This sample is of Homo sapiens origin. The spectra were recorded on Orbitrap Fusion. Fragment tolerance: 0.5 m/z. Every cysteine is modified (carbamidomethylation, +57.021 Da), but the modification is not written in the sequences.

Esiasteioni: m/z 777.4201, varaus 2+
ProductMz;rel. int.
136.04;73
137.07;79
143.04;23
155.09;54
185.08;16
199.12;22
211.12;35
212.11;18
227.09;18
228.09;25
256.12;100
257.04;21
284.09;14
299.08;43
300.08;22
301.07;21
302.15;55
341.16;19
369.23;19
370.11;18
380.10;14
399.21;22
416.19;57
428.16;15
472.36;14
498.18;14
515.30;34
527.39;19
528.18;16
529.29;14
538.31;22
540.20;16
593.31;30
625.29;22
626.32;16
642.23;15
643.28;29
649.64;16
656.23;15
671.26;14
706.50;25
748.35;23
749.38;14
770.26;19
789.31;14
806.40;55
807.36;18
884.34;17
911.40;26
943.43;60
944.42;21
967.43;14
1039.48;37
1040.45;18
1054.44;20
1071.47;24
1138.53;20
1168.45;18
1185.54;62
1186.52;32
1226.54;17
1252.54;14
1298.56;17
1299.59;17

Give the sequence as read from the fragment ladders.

Precursor m/z = 777.4201, charge = 2+, neutral mass = 1552.826 Da.

y series from the C-terminal end, starting value H2O + H+ (19.018):
y(n) 155.09: +136.07 = a gap that this step does not resolve
y(n) 302.15: +147.06 = F
y(n) 416.19: +114.04 = N
y(n) 515.30: +99.11 = V
y(n) 643.28: +127.98 = K/Q
y(n) 806.40: +163.12 = Y
y(n) 943.43: +137.03 = H
y(n) 1071.47: +128.04 = K/Q
y(n) 1185.54: +114.07 = N
y(n) 1298.56: +113.02 = L/I
Subtract the last y ion from the whole peptide (MH+): 255.27 = a gap that may be R + V (this step gives no order)

b ions in order from the N-terminus, measured from a proton (1.007):
b2 143.04: +142.03 = maybe A + A
b3 256.12: +113.08 = L/I
b4 369.23: +113.11 = L/I
b(n) 748.35: +379.12 = a gap that this step does not resolve
b(n) 911.40: +163.05 = Y
b(n) 1039.48: +128.08 = K/Q
b(n) 1138.53: +99.05 = V
b(n) 1252.54: +114.01 = N
Last b ion to whole peptide (MH+, less water): 283.28 = a gap that may be P + W (this step gives no order)

Result: [gap 142.03]LLN(K/Q)HY(K/Q)VNF[gap 136.07], incomplete where a mass is shown. L = Leu or Ile.

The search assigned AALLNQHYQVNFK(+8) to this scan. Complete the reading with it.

Gap 142.03 -> AA (142.074)
Gap 136.07 -> K(+8) (136.109)
Peptide mass: 1552.824 Da (calculated).

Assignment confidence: high, 99%
Ions assigned:
256.12,b3
137.07,y1-H2O
136.04,immonium Y
1185.54,y9
943.43,y7
416.19,y3
302.15,y2
806.40,y6
155.09,y1
1039.48,b9
515.30,y4
1186.52,y9 iso1
593.31,b6-H2O or y9^2
643.28,y5
911.40,b8
706.50,y11^2
228.09,a3
1071.47,y8
748.35,b7
143.04,b2
399.21,y3-NH3
625.29,y5-H2O
944.42,y7 iso1
1054.44,y8-NH3
1138.53,b10
341.16,a4
369.23,b4
1040.45,b9 iso1
807.36,y6 iso1
1298.56,y10
1299.59,y10 iso1
789.31,y6-NH3
472.36,y7^2
1252.54,b11
284.09,y2-H2O
749.38,b7 iso1